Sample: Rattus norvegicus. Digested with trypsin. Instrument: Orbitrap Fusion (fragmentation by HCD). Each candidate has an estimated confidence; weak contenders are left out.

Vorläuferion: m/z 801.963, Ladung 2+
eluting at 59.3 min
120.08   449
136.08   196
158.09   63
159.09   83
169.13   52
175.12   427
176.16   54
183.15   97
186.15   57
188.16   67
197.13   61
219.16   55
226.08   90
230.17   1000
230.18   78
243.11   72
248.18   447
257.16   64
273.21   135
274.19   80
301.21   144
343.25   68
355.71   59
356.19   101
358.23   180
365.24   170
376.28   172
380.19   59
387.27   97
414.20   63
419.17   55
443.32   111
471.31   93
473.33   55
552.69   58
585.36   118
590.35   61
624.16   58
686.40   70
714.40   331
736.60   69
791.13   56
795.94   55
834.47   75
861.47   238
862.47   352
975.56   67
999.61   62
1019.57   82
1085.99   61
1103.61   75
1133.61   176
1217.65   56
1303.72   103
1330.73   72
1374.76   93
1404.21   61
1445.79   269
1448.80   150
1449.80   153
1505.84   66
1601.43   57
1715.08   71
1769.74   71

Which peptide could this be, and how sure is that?
[TMT6plex]-AGLNEFIQNLVR, 0.99

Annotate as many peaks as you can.
230.17,intact tag
120.08,imm(F)
175.12,y1
714.40,b5
861.47,b6
358.23,b2
301.21,b1
273.21,a1
585.36,b4
443.32,a3
356.19,int IQN
387.27,y3
471.31,b3
274.19,y2
686.40,a5
257.16,y2-NH3
414.20,int GLNE
158.09,y1-NH3

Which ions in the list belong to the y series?
y1, y2 and y3.

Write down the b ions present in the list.
b1, b2, b3, b4, b5 and b6.

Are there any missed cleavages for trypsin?
No missed cleavages.